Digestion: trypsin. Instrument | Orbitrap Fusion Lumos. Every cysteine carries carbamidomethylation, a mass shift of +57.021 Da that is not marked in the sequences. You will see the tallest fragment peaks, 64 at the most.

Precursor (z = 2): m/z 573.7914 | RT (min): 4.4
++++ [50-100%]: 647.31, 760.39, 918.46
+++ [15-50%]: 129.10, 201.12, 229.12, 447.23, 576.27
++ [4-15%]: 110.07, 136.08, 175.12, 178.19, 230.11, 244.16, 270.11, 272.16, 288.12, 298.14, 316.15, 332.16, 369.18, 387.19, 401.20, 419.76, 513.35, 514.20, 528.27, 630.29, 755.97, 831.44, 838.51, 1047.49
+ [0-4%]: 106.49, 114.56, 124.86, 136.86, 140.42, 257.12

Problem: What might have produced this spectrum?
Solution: VESAIAEGGASR
How sure: near certain, 99%

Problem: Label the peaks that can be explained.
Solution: 175.12 is y1 +R; 447.23 is y5; 576.27 is y6 +E; 647.31 is y7 +A; 760.39 is y8 +I; 918.46 is y10 +SA; 1047.49 is y11 +E; 229.12 is b2 +VE; 316.15 is b3 +S; 387.19 is b4 +A; 630.29 is y7-17; 298.14 is b3-18; 369.18 is b4-18; 201.12 is a2; 272.16 is int(SAI); 288.12 is int(ESA); 401.20 is int(ESAI)

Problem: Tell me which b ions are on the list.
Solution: b2, b3 and b4.

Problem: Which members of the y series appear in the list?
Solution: y1, y5, y6, y7, y8, y10 and y11.

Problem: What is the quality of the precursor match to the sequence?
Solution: The computed m/z is 573.7911; the error is therefore +0.5 ppm.